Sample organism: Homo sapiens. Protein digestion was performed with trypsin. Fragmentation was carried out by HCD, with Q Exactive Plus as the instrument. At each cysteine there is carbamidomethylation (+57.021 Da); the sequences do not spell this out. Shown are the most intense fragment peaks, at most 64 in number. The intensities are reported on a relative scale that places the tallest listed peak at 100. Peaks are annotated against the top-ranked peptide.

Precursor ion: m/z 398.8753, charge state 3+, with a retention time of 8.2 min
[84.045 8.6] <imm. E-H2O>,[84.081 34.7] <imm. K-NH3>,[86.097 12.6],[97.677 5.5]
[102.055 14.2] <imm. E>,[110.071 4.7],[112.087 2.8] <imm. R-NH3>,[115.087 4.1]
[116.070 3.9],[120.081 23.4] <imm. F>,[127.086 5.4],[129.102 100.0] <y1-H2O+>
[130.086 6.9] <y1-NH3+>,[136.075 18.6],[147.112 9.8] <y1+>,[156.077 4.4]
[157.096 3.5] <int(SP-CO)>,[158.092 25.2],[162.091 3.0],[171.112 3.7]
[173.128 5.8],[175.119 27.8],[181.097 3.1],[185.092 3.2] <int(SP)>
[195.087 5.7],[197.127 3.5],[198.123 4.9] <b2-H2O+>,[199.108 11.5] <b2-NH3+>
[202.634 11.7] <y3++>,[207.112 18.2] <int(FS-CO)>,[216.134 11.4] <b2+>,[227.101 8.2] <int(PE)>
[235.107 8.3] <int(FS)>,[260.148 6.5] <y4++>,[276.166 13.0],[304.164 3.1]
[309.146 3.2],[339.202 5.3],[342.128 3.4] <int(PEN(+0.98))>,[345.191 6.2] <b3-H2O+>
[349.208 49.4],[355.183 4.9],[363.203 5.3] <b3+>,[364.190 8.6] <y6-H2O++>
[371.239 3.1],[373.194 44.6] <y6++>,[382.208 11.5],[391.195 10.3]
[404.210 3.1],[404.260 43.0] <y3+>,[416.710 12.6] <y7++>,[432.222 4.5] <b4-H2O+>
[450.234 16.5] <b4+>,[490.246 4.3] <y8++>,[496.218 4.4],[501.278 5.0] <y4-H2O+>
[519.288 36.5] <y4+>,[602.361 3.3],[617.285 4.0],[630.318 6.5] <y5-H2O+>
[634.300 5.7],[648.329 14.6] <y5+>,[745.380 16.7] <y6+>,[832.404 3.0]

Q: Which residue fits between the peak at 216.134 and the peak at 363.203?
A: The residue mass of phenylalanine (F) is 147.068, which matches the gap of 147.069.

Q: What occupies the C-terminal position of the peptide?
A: K, that is, lysine.

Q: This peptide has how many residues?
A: The peptide has 10 residues.

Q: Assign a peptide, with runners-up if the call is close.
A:
1. SKFSPEN(+0.98)TRK (prob. 0.99)

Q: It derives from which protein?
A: Antithrombin-III (SERPINC1, P01008), residues 259 to 268; number of other genes with the same peptide: 1.

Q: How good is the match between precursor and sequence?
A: m/z calculated: 398.8753. Resulting error: 0.0 ppm.

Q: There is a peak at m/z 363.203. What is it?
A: The ion b3+ gives the peak at m/z 363.203; it corresponds to the first 3 residues (SKF), charge 1+.

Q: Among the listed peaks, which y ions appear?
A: y1, y3, y4, y5, y6, y7 and y8.